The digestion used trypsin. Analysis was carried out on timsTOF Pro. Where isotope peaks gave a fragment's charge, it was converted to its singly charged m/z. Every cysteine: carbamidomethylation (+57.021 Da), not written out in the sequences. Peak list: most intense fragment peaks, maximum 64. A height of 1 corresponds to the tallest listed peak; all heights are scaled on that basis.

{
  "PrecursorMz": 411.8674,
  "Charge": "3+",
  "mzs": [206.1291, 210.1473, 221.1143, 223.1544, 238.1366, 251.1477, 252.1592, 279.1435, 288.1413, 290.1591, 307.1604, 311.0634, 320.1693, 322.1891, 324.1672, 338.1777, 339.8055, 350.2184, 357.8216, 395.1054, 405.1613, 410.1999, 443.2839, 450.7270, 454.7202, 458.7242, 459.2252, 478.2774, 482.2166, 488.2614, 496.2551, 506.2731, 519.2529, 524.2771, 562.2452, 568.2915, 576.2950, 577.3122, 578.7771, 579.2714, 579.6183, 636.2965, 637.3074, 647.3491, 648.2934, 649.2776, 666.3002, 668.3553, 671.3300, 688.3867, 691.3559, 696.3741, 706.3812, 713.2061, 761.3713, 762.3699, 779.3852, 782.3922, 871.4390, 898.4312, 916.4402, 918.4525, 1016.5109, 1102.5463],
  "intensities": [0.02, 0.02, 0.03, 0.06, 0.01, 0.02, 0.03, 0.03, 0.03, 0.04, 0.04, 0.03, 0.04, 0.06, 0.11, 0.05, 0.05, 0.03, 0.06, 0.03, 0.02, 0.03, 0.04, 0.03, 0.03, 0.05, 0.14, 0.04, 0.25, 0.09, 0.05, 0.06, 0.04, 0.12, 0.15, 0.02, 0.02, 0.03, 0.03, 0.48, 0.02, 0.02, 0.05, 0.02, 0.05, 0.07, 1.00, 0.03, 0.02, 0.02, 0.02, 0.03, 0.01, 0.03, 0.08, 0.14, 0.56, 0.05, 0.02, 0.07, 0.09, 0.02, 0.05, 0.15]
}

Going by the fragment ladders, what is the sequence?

The precursor has m/z 411.8674 and charge 3+, which gives a neutral mass of 1232.580 Da.

With water plus a proton (19.018) as the starting point, the y ladder from the C-terminus reads:
y2 322.1891: +303.1713 = a gap that could be F + R
y3 482.2166: +160.0275 = C(+57.02)
y4 579.2714: +97.0548 = P
y5 666.3002: +87.0288 = S
y6 779.3852: +113.0850 = L/I
y7 916.4402: +137.0550 = H
y9 1102.5463: +186.1061 = a gap that could be S + V
The gap from the last y ion to the whole peptide (MH+) is 131.04, which corresponds to M

Result: M[gap 186.1061]HLSPC[gap 303.1713], incomplete where a mass is shown. Leu and Ile weigh the same, so both are written L.

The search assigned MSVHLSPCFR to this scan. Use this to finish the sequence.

186.1061: SV, 186.100 by calculation
303.1713: FR, 303.170 by calculation
The peptide's calculated mass is 1232.579 Da.

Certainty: confident
Peak identities: 223.1544 -> internal HL-CO; 251.1477 -> internal HL; 322.1891 -> y2; 324.1672 -> internal SVH; 350.2184 -> internal VHL; 405.1613 -> internal PCF; 458.7242 -> y7++; 482.2166 -> y3; 562.2452 -> y4-NH3; 568.2915 -> b5; 579.2714 -> y4; 637.3074 -> b6-H2O; 648.2934 -> y5-H2O; 649.2776 -> y5-NH3; 666.3002 -> y5; 761.3713 -> y6-H2O; 762.3699 -> y6-NH3; 779.3852 -> y6; 898.4312 -> y7-H2O; 916.4402 -> y7; 1102.5463 -> y9